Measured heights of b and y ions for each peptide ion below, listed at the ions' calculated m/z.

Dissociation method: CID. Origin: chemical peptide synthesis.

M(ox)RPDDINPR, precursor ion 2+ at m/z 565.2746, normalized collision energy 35
m/z 175.12 intensité 6 "y1"
m/z 258.62 intensité 5 "b4++"
m/z 272.17 intensité 6 "y2"
m/z 304.14 intensité 4 "b2"
m/z 386.21 intensité 4 "y3"
m/z 413.71 intensité 3 "y7++"
m/z 491.76 intensité 3 "y8++"
m/z 499.30 intensité 100 "y4"
m/z 516.22 intensité 24 "b4"
m/z 614.33 intensité 35 "y5"
m/z 631.25 intensité 69 "b5"
m/z 729.35 intensité 1 "y6"
m/z 744.33 intensité 15 "b6"
m/z 826.41 intensité 29 "y7"
m/z 858.38 intensité 13 "b7"
m/z 955.43 intensité 2 "b8"

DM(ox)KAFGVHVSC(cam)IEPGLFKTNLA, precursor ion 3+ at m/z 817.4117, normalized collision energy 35
m/z 263.07 intensité 2 "b2"
m/z 391.16 intensité 1 "b3"
m/z 451.71 intensité 5 "b8++"
m/z 462.20 intensité 3 "b4"
m/z 480.78 intensité 9 "y9++"
m/z 501.25 intensité 4 "b9++"
m/z 544.76 intensité 3 "b10++"
m/z 545.30 intensité 3 "y10++"
m/z 546.32 intensité 6 "y5"
m/z 601.84 intensité 1 "y11++"
m/z 609.27 intensité 4 "b5"
m/z 624.78 intensité 3 "b11++"
m/z 666.29 intensité 2 "b6"
m/z 681.86 intensité 18 "y12++"
m/z 693.39 intensité 10 "y6"
m/z 725.37 intensité 3 "y13++"
m/z 745.84 intensité 100 "b13++"
m/z 765.36 intensité 10 "b7"
m/z 774.91 intensité 3 "y14++"
m/z 794.37 intensité 4 "b14++"
m/z 806.48 intensité 4 "y7"
m/z 822.88 intensité 3 "b15++"
m/z 843.44 intensité 14 "y15++"
m/z 863.50 intensité 5 "y8"
m/z 879.42 intensité 22 "b16++"
m/z 892.97 intensité 1 "y16++"
m/z 902.42 intensité 8 "b8"
m/z 921.48 intensité 9 "y17++"
m/z 952.96 intensité 23 "b17++"
m/z 960.55 intensité 81 "y9"
m/z 995.02 intensité 11 "y18++"
m/z 1001.49 intensité 5 "b9"
m/z 1017.00 intensité 3 "b18++"
m/z 1030.54 intensité 17 "y19++"
m/z 1067.53 intensité 3 "b19++"
m/z 1088.52 intensité 2 "b10"
m/z 1089.59 intensité 12 "y10"
m/z 1094.58 intensité 11 "y20++"
m/z 1124.55 intensité 6 "b20++"
m/z 1202.68 intensité 3 "y11"
m/z 1361.63 intensité 2 "b12"
m/z 1362.71 intensité 3 "y12"
m/z 1449.74 intensité 4 "y13"
m/z 1490.68 intensité 6 "b13"

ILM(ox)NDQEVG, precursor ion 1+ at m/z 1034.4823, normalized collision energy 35
m/z 374.21 intensité 1 "b3"
m/z 488.25 intensité 3 "b4"
m/z 603.28 intensité 10 "b5"
m/z 661.28 intensité 2 "y6"
m/z 731.34 intensité 11 "b6"
m/z 808.31 intensité 9 "y7"
m/z 860.38 intensité 38 "b7"
m/z 959.45 intensité 100 "b8"

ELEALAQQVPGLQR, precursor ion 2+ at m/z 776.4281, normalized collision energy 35
m/z 303.18 intensité 1 "y2"
m/z 443.21 intensité 3 "b4"
m/z 473.28 intensité 3 "y4"
m/z 498.78 intensité 1 "y9++"
m/z 556.30 intensité 4 "b5"
m/z 570.34 intensité 100 "y5"
m/z 627.33 intensité 7 "b6"
m/z 655.36 intensité 4 "y12++"
m/z 669.40 intensité 17 "y6"
m/z 755.39 intensité 7 "b7"
m/z 797.46 intensité 22 "y7"
m/z 883.45 intensité 11 "b8"
m/z 925.52 intensité 10 "y8"
m/z 982.52 intensité 69 "b9"
m/z 996.56 intensité 11 "y9"
m/z 1079.57 intensité 3 "b10"
m/z 1109.64 intensité 3 "y10"
m/z 1180.68 intensité 1 "y11"
m/z 1249.68 intensité 4 "b12"
m/z 1377.74 intensité 3 "b13"

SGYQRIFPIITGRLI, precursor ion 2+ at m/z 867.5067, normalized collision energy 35
m/z 308.12 intensité 3 "b3"
m/z 436.18 intensité 3 "b4"
m/z 458.31 intensité 4 "y4"
m/z 475.25 intensité 3 "b8++"
m/z 559.36 intensité 14 "y5"
m/z 588.33 intensité 2 "b10++"
m/z 592.28 intensité 17 "b5"
m/z 638.86 intensité 6 "b11++"
m/z 649.92 intensité 5 "y11++"
m/z 667.37 intensité 2 "b12++"
m/z 672.44 intensité 12 "y6"
m/z 705.37 intensité 13 "b6"
m/z 713.95 intensité 4 "y12++"
m/z 745.42 intensité 100 "b13++"
m/z 785.52 intensité 5 "y7"
m/z 795.48 intensité 4 "y13++"
m/z 801.96 intensité 21 "b14++"
m/z 823.99 intensité 15 "y14++"
m/z 852.44 intensité 41 "b7"
m/z 882.58 intensité 42 "y8"
m/z 1029.65 intensité 43 "y9"
m/z 1062.57 intensité 18 "b9"
m/z 1142.73 intensité 36 "y10"
m/z 1175.66 intensité 26 "b10"
m/z 1276.70 intensité 7 "b11"
m/z 1333.73 intensité 5 "b12"

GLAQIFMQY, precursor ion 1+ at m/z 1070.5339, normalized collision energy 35
m/z 370.21 intensité 2 "b4"
m/z 441.18 intensité 2 "y3"
m/z 483.29 intensité 12 "b5"
m/z 588.25 intensité 12 "y4"
m/z 630.36 intensité 26 "b6"
m/z 701.33 intensité 9 "y5"
m/z 761.40 intensité 62 "b7"
m/z 829.39 intensité 7 "y6"
m/z 889.46 intensité 100 "b8"
m/z 900.43 intensité 6 "y7"

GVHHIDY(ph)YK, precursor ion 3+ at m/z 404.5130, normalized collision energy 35
m/z 157.10 intensité 4 "b2"
m/z 216.11 intensité 1 "b4++"
m/z 272.65 intensité 2 "b5++"
m/z 294.16 intensité 2 "b3"
m/z 310.18 intensité 1 "y2"
m/z 330.17 intensité 5 "b6++"
m/z 391.16 intensité 9 "y5++"
m/z 431.21 intensité 7 "b4"
m/z 451.68 intensité 5 "b7++"
m/z 459.69 intensité 10 "y6++"
m/z 528.22 intensité 100 "y7++"
m/z 533.21 intensité 2 "b8++"
m/z 553.21 intensité 6 "y3"
m/z 668.23 intensité 9 "y4"
m/z 781.32 intensité 4 "y5"
m/z 902.36 intensité 1 "b7"

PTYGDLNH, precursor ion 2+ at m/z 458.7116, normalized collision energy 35
m/z 156.08 intensité 16 "y1"
m/z 199.11 intensité 28 "b2"
m/z 270.12 intensité 4 "y2"
m/z 359.66 intensité 3 "y6++"
m/z 362.17 intensité 4 "b3"
m/z 383.20 intensité 16 "y3"
m/z 410.19 intensité 3 "y7++"
m/z 419.19 intensité 3 "b4"
m/z 498.23 intensité 6 "y4"
m/z 534.22 intensité 18 "b5"
m/z 555.25 intensité 35 "y5"
m/z 647.30 intensité 3 "b6"
m/z 718.32 intensité 100 "y6"
m/z 761.35 intensité 10 "b7"
m/z 819.36 intensité 25 "y7"

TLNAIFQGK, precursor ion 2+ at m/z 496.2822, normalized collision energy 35
m/z 204.13 intensité 3 "y2"
m/z 215.14 intensité 25 "b2"
m/z 329.18 intensité 5 "b3"
m/z 332.19 intensité 4 "y3"
m/z 389.22 intensité 8 "y7++"
m/z 400.22 intensité 13 "b4"
m/z 445.76 intensité 3 "y8++"
m/z 479.26 intensité 33 "y4"
m/z 513.30 intensité 7 "b5"
m/z 592.35 intensité 23 "y5"
m/z 660.37 intensité 2 "b6"
m/z 663.38 intensité 18 "y6"
m/z 777.43 intensité 100 "y7"
m/z 788.43 intensité 3 "b7"

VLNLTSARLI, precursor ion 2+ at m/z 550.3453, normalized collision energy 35
m/z 213.16 intensité 9 "b2"
m/z 245.19 intensité 6 "y2"
m/z 327.20 intensité 14 "b3"
m/z 401.29 intensité 21 "y3"
m/z 428.26 intensité 16 "b8++"
m/z 440.29 intensité 16 "b4"
m/z 444.27 intensité 9 "y8++"
m/z 472.32 intensité 17 "y4"
m/z 484.80 intensité 100 "b9++"
m/z 500.81 intensité 4 "y9++"
m/z 541.33 intensité 40 "b5"
m/z 559.36 intensité 57 "y5"
m/z 628.37 intensité 4 "b6"
m/z 660.40 intensité 52 "y6"
m/z 699.40 intensité 9 "b7"
m/z 773.49 intensité 11 "y7"
m/z 855.50 intensité 15 "b8"
m/z 887.53 intensité 29 "y8"
m/z 968.59 intensité 10 "b9"

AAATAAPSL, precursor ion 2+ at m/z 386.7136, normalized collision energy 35
m/z 132.10 intensité 15 "y1"
m/z 143.08 intensité 4 "b2"
m/z 214.12 intensité 4 "b3"
m/z 219.13 intensité 13 "y2"
m/z 315.17 intensité 15 "b4"
m/z 316.19 intensité 94 "y3"
m/z 457.24 intensité 100 "b6"
m/z 458.26 intensité 29 "y5"
m/z 554.29 intensité 4 "b7"
m/z 559.31 intensité 6 "y6"
m/z 630.35 intensité 9 "y7"
m/z 641.33 intensité 26 "b8"